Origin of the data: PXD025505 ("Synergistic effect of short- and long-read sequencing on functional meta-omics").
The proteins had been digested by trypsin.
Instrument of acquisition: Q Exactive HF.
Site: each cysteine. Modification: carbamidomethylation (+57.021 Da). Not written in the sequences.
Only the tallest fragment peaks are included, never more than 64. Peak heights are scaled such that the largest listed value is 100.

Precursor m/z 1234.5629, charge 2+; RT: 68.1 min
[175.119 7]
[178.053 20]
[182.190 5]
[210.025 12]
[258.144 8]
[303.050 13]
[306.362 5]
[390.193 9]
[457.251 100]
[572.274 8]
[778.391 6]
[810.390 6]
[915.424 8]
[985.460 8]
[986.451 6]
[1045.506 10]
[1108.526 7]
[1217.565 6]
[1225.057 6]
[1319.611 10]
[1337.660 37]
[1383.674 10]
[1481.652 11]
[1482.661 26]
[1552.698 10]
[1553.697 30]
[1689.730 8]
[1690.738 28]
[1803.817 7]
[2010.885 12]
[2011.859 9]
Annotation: 175.119 (y1 +R) | 457.251 (y4 +GPQ) | 572.274 (y5 +D) | 1045.506 (y9) | 1217.565 (y11 +GD) | 1481.652 (y13 +YT) | 1552.698 (y14 +A) | 258.144 (b3 +SGI) | 2011.859 (b18)
Candidate: SGIM(+15.99)CTIHAYTGDQMTLDGPQR, probability 90%
Bond coverage: 8 of 21; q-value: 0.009; Precursor neutral mass: 2467.111 Da; Order taken from the database: S1-I3, M4-H8, Y10-T11, G12-D13, Q14-L17, G19-Q21